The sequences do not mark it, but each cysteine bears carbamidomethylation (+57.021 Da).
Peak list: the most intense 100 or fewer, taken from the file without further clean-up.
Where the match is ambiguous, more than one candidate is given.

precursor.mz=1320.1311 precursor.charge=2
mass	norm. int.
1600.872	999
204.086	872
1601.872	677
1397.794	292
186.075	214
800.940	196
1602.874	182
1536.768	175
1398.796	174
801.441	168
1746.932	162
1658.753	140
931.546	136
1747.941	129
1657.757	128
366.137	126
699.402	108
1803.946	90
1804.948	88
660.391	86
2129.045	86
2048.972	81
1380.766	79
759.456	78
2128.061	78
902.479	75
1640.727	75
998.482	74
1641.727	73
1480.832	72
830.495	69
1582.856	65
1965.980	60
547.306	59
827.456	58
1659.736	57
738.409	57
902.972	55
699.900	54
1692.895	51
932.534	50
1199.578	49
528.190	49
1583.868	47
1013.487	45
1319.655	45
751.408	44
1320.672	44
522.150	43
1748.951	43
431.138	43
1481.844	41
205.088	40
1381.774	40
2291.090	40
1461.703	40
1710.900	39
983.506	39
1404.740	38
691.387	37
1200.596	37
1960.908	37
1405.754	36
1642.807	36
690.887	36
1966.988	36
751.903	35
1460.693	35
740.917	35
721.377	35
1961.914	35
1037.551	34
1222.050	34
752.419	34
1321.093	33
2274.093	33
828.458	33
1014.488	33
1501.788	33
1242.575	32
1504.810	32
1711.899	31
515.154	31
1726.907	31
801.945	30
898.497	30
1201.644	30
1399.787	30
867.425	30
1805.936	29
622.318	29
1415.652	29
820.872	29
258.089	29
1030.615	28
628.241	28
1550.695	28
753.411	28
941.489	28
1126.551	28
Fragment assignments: y5 = 547.306, y6 = 660.391, y7 = 759.456, y8 = 830.495, y9 = 931.546, y10 = 1030.615, b8 = 738.409, b11 = 1037.551, b7-NH3 = 622.318, b8-NH3 = 721.377, oxonium HexNAc-H2O = 186.075, oxonium HexNAc = 204.086, oxonium HexHexNAc = 366.137, oxonium Hex2HexNAc = 528.190, Y0^2+ = 699.402, Y1^2+ = 800.940, Y2^2+ = 902.479, Y3^2+ = 983.506, Y0 = 1397.794, Y1 = 1600.872, Y1+Fuc = 1746.932, Y2 = 1803.946, Y3 = 1965.980, Y4 = 2128.061, oxonium HexNAc isotope = 205.088, Y0^2+ isotope = 699.900, Y1^2+ isotope = 801.441, Y1^2+ 2nd isotope = 801.945, Y0 isotope = 1398.796, Y0 2nd isotope = 1399.787, Y1 isotope = 1601.872, Y1 2nd isotope = 1602.874, Y1+Fuc isotope = 1747.941, Y1+Fuc 2nd isotope = 1748.951, Y2 isotope = 1804.948, Y2 2nd isotope = 1805.936, Y3 isotope = 1966.988
Peptide: VPGN(HexNAc3Hex3Fuc1)VTAVLGETLK (good)
PTMs: an N-glycan of composition HexNAc3Hex3Fuc1 on N4; Precursor mass error: +0.2 ppm; Share of listed intensity explained: 65%; Precursor neutral mass: 2638.248 Da; Order not fixed by the main ion series: V1-N4, G10-E11, T12-K14

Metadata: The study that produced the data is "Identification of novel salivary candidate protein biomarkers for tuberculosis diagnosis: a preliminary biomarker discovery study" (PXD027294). Sampled organism(s): Homo sapiens. The sample: material: saliva. Protein digestion was performed with trypsin. For these measurements the instrument was Q Exactive and fragmentation was done by HCD.